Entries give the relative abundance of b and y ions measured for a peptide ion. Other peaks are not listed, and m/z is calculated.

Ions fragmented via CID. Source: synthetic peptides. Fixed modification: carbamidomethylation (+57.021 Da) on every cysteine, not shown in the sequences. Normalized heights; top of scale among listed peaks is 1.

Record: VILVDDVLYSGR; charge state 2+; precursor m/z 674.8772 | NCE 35
[213.160, 0.210] "b2"
[232.140, 0.090] "y2"
[319.172, 0.350] "y3"
[326.244, 0.340] "b3"
[425.312, 0.220] "b4"
[462.725, 0.020] "y8^2"
[482.236, 1.000] "y4"
[512.259, 0.050] "y9^2"
[540.339, 0.150] "b5"
[568.801, 0.540] "y10^2"
[595.320, 0.790] "y5"
[625.343, 0.130] "y11^2"
[655.366, 0.180] "b6"
[694.388, 0.150] "y6"
[754.435, 0.330] "b7"
[809.415, 0.190] "y7"
[867.519, 0.530] "b8"
[924.442, 0.970] "y8"
[1023.511, 0.690] "y9"
[1030.582, 0.230] "b9"
[1117.614, 0.100] "b10"
[1136.595, 0.950] "y10"

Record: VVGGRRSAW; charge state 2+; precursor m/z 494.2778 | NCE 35
[199.144, 0.400] "b2"
[205.097, 0.300] "y1"
[313.187, 0.300] "b4"
[356.714, 0.600] "b7^2"
[366.699, 0.200] "y6^2"
[392.233, 1.000] "b8^2"
[395.209, 0.300] "y7^2"
[444.744, 0.300] "y8^2"
[469.288, 0.200] "b5"
[519.267, 0.200] "y4"
[789.411, 0.200] "y7"

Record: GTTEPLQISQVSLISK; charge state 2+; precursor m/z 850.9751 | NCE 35
[347.229, 0.088] "y3"
[389.167, 0.059] "b4"
[431.256, 0.044] "y8^2"
[460.313, 0.088] "y4"
[486.219, 0.044] "b5"
[487.798, 0.029] "y9^2"
[547.345, 0.206] "y5"
[551.827, 0.029] "y10^2"
[599.304, 0.088] "b6"
[608.369, 0.103] "y11^2"
[646.413, 0.235] "y6"
[656.895, 0.647] "y12^2"
[721.417, 0.177] "y13^2"
[727.362, 0.294] "b7"
[771.940, 0.177] "y14^2"
[774.472, 0.309] "y7"
[822.464, 1.000] "y15^2"
[840.446, 0.279] "b8"
[861.504, 0.485] "y8"
[927.478, 0.059] "b9"
[974.588, 0.397] "y9"
[1055.537, 0.088] "b10"
[1102.647, 0.250] "y10"
[1154.605, 0.309] "b11"
[1215.731, 0.074] "y11"
[1241.637, 0.118] "b12"
[1312.783, 0.735] "y12"
[1354.721, 0.088] "b13"
[1441.826, 0.103] "y13"
[1467.805, 0.162] "b14"
[1542.874, 0.015] "y14"
[1554.837, 0.059] "b15"

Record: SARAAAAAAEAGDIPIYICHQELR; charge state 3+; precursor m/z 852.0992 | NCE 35
[288.203, 0.060] "y2"
[315.178, 0.010] "b3"
[335.685, 0.020] "b8^2"
[371.204, 0.030] "b9^2"
[386.215, 0.020] "b4"
[417.246, 0.030] "y3"
[421.701, 0.050] "y6^2"
[435.725, 0.080] "b10^2"
[457.252, 0.020] "b5"
[471.244, 0.050] "b11^2"
[478.243, 0.030] "y7^2"
[499.754, 0.020] "b12^2"
[528.289, 0.060] "b6"
[545.304, 0.080] "y4"
[557.268, 0.130] "b13^2"
[559.774, 0.130] "y8^2"
[599.326, 0.100] "b7"
[613.810, 0.020] "b14^2"
[616.316, 0.030] "y9^2"
[662.336, 0.020] "b15^2"
[664.843, 1.000] "y10^2"
[670.363, 0.180] "b8"
[682.363, 0.120] "y5"
[718.878, 0.020] "b16^2"
[721.385, 0.480] "y11^2"
[741.400, 0.170] "b9"
[778.898, 0.020] "y12^2"
[800.410, 0.050] "b17^2"
[807.409, 0.050] "y13^2"
[842.394, 0.240] "y6"
[870.443, 0.170] "b10"
[907.449, 0.010] "y15^2"
[941.480, 0.090] "b11"
[942.967, 0.040] "y16^2"
[955.478, 0.210] "y7"
[978.486, 0.010] "y17^2"
[998.501, 0.070] "b12"
[1005.497, 0.050] "b20^2"
[1014.004, 0.020] "y18^2"
[1049.523, 0.020] "y19^2"
[1069.526, 0.060] "b21^2"
[1085.042, 0.020] "y20^2"
[1113.528, 0.670] "b13"
[1118.541, 0.240] "y8"
[1120.560, 0.080] "y21^2"
[1134.047, 0.190] "b22^2"
[1190.589, 0.090] "b23^2"
[1198.611, 0.010] "y22^2"
[1226.612, 0.550] "b14"
[1231.625, 0.070] "y9"
[1328.678, 0.740] "y10"
[1436.749, 0.040] "b16"
[1441.762, 0.010] "y11"
[1613.810, 0.010] "y13"

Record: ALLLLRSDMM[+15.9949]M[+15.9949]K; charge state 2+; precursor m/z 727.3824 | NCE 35
[294.148, 0.051] "y2"
[298.213, 0.103] "b3"
[411.297, 0.077] "b4"
[441.184, 0.051] "y3"
[524.381, 0.051] "b5"
[572.224, 0.410] "y4"
[578.780, 0.051] "y9^2"
[580.812, 0.026] "b10^2"
[635.322, 0.154] "y10^2"
[654.330, 0.103] "b11^2"
[680.482, 0.179] "b6"
[691.864, 0.051] "y11^2"
[767.514, 0.051] "b7"
[774.283, 0.077] "y6"
[882.541, 1.000] "b8"
[930.384, 0.077] "y7"
[1013.581, 0.205] "b9"
[1043.468, 0.103] "y8"
[1156.552, 0.051] "y9"
[1160.617, 0.205] "b10"
[1307.652, 0.077] "b11"

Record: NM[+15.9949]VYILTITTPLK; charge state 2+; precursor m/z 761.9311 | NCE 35
[260.197, 0.020] "y2"
[262.086, 0.290] "b2"
[357.250, 0.260] "y3"
[361.154, 0.350] "b3"
[443.784, 0.020] "y8^2"
[458.297, 0.710] "y4"
[524.217, 0.230] "b4"
[559.345, 0.310] "y5"
[631.392, 0.020] "y11^2"
[637.301, 0.250] "b5"
[672.429, 0.250] "y6"
[704.910, 0.100] "y12^2"
[750.385, 0.230] "b6"
[773.477, 0.580] "y7"
[851.433, 0.140] "b7"
[886.561, 0.690] "y8"
[964.517, 0.110] "b8"
[999.645, 0.630] "y9"
[1065.565, 0.420] "b9"
[1162.708, 1.000] "y10"
[1166.613, 0.060] "b10"
[1261.777, 0.660] "y11"
[1263.665, 0.030] "b11"
[1376.749, 0.040] "b12"

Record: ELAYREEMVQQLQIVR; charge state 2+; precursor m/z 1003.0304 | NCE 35
[387.271, 0.020] "y3"
[515.330, 0.050] "y4"
[561.268, 0.020] "b9^2"
[625.298, 0.020] "b10^2"
[628.414, 0.060] "y5"
[633.336, 0.070] "b5"
[689.327, 0.030] "b11^2"
[745.869, 0.040] "b12^2"
[756.473, 0.130] "y6"
[762.378, 0.070] "b6"
[764.917, 0.050] "y12^2"
[846.448, 0.060] "y13^2"
[866.440, 0.040] "b14^2"
[881.967, 0.070] "y14^2"
[884.531, 0.200] "y7"
[891.421, 0.170] "b7"
[915.975, 0.020] "b15^2"
[938.509, 1.000] "y15^2"
[983.600, 0.140] "y8"
[1022.461, 0.060] "b8"
[1114.640, 0.350] "y9"
[1121.530, 0.130] "b9"
[1243.683, 0.190] "y10"
[1249.588, 0.110] "b10"
[1372.725, 0.230] "y11"
[1377.647, 0.060] "b11"
[1490.731, 0.070] "b12"
[1618.789, 0.060] "b13"
[1731.873, 0.040] "b14"
[1830.942, 0.140] "b15"

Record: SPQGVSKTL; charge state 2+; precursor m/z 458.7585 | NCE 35
[132.102, 0.023] "y1"
[185.092, 0.151] "b2"
[233.150, 0.384] "y2"
[274.176, 0.012] "y5^2"
[313.151, 0.081] "b3"
[342.687, 0.023] "b7^2"
[361.245, 0.209] "y3"
[366.716, 0.419] "y7^2"
[370.172, 0.174] "b4"
[393.211, 0.384] "b8^2"
[415.243, 0.686] "y8^2"
[448.277, 0.512] "y4"
[469.241, 0.326] "b5"
[547.345, 0.163] "y5"
[556.273, 0.105] "b6"
[604.366, 1.000] "y6"
[684.367, 0.628] "b7"
[732.425, 0.209] "y7"
[785.415, 0.291] "b8"

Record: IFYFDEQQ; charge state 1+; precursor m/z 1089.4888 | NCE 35
[424.223, 0.040] "b3"
[519.205, 0.050] "y4"
[571.292, 0.040] "b4"
[666.273, 0.160] "y5"
[686.318, 0.130] "b5"
[815.361, 0.340] "b6"
[829.336, 0.400] "y6"
[943.420, 1.000] "b7"
[976.405, 0.060] "y7"